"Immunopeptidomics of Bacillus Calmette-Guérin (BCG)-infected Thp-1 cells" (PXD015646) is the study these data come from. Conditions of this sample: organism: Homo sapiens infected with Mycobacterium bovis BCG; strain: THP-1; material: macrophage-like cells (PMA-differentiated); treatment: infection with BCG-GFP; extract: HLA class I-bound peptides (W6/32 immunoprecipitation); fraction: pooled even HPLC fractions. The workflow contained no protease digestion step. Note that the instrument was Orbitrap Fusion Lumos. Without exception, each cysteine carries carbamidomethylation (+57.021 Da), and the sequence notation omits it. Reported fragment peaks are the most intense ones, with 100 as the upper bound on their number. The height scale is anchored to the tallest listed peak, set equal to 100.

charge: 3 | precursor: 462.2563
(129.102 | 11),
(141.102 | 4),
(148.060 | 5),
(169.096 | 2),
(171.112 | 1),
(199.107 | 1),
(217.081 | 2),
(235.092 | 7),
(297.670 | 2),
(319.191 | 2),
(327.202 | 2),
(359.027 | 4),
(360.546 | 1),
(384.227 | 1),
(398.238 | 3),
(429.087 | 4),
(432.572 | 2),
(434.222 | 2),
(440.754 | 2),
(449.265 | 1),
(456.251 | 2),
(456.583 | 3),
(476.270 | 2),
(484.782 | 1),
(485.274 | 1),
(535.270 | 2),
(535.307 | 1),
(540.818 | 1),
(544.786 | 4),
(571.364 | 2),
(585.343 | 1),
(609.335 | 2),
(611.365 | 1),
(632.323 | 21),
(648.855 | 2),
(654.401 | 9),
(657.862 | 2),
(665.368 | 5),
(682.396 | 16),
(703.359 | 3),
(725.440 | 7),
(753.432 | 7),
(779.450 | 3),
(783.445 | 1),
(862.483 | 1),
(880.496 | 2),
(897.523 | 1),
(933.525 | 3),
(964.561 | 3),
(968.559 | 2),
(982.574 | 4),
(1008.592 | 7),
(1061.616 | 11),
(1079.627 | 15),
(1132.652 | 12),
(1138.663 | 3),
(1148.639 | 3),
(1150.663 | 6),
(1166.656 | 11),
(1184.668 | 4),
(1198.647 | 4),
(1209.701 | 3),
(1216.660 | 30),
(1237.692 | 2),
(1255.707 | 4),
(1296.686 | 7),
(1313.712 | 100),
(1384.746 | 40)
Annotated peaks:
  1313.71 y(12)
  1384.75 parent
  1216.66 y(11)
  632.32 y(6)
  682.40 b(6)
  1079.63 b(10)
  1132.65 b(11)-H2O
  1061.62 b(10)-H2O
  654.40 a(6)
  725.44 a(7)
  235.09 y(2)
  753.43 b(7)
  1296.69 y(12)-NH3
  1150.66 b(11)
  665.37 b(6)-NH3
  148.06 y(1)
  544.79 y(10)^2
  1198.65 y(11)-H2O
  141.10 a(2)
  933.53 b(9)-H2O
  456.58 parent-NH3^3
  398.24 int(APTK)
  1209.70 a(12)
  703.36 y(7)
  327.20 int(PTK)
  1237.69 b(12)
  434.22 y(4)
  476.27 b(9)^2
  217.08 y(2)-H2O
  535.27 y(5)
  169.10 b(2)
  456.25 parent-H2O^3
  485.27 int(PTKAS)
  171.11 int(PT-CO)
  199.11 int(PT)
Candidates, best first:
1) APKRTQAPTKASE (very high)
Mods: none; Error: +0.0 ppm; Neutral mass: 1383.747 Da; Residues whose order the peaks leave open: R4-Q6